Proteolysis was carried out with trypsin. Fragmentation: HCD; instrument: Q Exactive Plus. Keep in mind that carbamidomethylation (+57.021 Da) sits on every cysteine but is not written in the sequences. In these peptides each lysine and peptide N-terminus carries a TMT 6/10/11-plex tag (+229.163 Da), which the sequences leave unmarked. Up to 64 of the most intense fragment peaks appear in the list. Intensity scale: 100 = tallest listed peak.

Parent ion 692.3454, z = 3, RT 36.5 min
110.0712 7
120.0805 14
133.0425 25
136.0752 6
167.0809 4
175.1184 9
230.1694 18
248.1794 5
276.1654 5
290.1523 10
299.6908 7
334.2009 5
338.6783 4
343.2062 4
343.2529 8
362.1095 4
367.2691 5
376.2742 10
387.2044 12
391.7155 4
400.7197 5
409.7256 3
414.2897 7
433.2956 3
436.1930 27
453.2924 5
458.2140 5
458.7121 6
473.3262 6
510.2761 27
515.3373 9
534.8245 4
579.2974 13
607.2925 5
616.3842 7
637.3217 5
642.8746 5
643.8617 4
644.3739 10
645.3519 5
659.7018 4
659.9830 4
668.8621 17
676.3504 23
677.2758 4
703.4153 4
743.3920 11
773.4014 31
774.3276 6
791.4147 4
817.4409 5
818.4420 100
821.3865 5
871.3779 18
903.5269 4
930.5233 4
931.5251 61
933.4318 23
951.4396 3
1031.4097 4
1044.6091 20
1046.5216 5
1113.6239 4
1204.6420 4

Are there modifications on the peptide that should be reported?
Yes - phosphorylation on S12.

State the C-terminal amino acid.
That is arginine (R).

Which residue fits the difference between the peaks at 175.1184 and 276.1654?
With a residue mass of 101.0477, threonine (T) matches the gap of 101.0470.

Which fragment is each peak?
175.1184 y1 +R
276.1654 y2 +T
510.2761 y4 +PH
677.2758 y5 +S(ph)
774.3276 y6 +P
871.3779 y7 +P
436.1930 y7++
1031.4097 y8 +C
343.2529 b1 +L
414.2897 b2 +A
515.3373 b3 +T
616.3842 b4 +T
703.4153 b5 +S
818.4420 b6 +D
931.5251 b7 +L
1044.6091 b8 +I
1204.6420 b9 +C
579.2974 y5-H3PO4
290.1523 y5-H3PO4++
676.3504 y6-H3PO4
338.6783 y6-H3PO4++
773.4014 y7-H3PO4
387.2044 y7-H3PO4++
933.4318 y8-H3PO4
1046.5216 y9-H3PO4
903.5269 a7
362.1095 internal PPS(ph)
110.0712 imm H
133.0425 imm C(cam)
230.1694 intact tag

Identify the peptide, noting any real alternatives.
LATTSDLICPPS(ph)PHTR
Confidence: 0.99
Alternative assignments: n/a

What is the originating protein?
PHD finger protein 20-like protein 1 (phf20l1, A0A8M9PDN4), residues 405 to 420.